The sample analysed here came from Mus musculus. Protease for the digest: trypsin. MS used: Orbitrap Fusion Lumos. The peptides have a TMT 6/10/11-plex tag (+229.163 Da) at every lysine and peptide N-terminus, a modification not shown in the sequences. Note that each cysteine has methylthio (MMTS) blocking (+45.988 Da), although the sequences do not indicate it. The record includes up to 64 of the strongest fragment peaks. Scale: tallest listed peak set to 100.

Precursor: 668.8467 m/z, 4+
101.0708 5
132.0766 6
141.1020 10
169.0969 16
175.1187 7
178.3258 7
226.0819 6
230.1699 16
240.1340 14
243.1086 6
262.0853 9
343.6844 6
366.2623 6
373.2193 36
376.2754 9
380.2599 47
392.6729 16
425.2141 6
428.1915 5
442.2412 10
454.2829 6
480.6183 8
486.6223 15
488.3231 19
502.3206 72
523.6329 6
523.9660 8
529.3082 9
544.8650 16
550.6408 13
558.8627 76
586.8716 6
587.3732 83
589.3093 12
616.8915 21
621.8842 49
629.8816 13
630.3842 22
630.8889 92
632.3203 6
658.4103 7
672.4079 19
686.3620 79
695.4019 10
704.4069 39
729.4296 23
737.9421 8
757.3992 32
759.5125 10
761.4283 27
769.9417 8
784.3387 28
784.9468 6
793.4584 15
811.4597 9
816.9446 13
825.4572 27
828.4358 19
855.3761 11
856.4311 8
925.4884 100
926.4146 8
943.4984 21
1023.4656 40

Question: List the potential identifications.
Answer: TAKPFLGSM[Oxidation]NQPAAPFS[Phospho]PTR [99%]

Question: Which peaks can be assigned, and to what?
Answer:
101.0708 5 immonium Q
132.0766 6 none
141.1020 10 internal PA-CO
169.0969 16 internal PA
175.1187 7 y1
178.3258 7 none
226.0819 6 none
230.1699 16 whole tag
240.1340 14 internal PAA
243.1086 6 internal NQ
262.0853 9 internal M[Oxidation]N
343.6844 6 y6-H3PO4++
366.2623 6 none
373.2193 36 y3
376.2754 9 none
380.2599 47 b3++
392.6729 16 y6++
425.2141 6 none
428.1915 5 y7++
442.2412 10 y4-H3PO4
454.2829 6 none
480.6183 8 none
486.6223 15 none
488.3231 19 none
502.3206 72 b5++
523.6329 6 none
523.9660 8 none
529.3082 9 none
544.8650 16 none
550.6408 13 none
558.8627 76 b6++
586.8716 6 none
587.3732 83 b7++
589.3093 12 y5-H3PO4
616.8915 21 none
621.8842 49 b8-H2O++
629.8816 13 none
630.3842 22 none
630.8889 92 b8++
632.3203 6 none
658.4103 7 none
672.4079 19 none
686.3620 79 y6-H3PO4
695.4019 10 b9-H2O++
704.4069 39 b9++
729.4296 23 none
737.9421 8 none
757.3992 32 y7-H3PO4
759.5125 10 b3
761.4283 27 b10++
769.9417 8 none
784.3387 28 y6
784.9468 6 none
793.4584 15 none
811.4597 9 none
816.9446 13 b11-NH3++
825.4572 27 b11++
828.4358 19 y8-H3PO4
855.3761 11 y7
856.4311 8 none
925.4884 100 y9-H3PO4
926.4146 8 y8
943.4984 21 none
1023.4656 40 y9

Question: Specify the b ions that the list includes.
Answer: b3, b5, b6, b7, b8, b9, b10 and b11.

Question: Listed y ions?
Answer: y1, y3, y6, y7, y8 and y9.

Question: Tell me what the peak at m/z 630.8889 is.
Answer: It is b8++ at m/z 630.8889: the first 8 residues (TAKPFLGS), charge 2+.

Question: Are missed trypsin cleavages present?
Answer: The peptide contains none.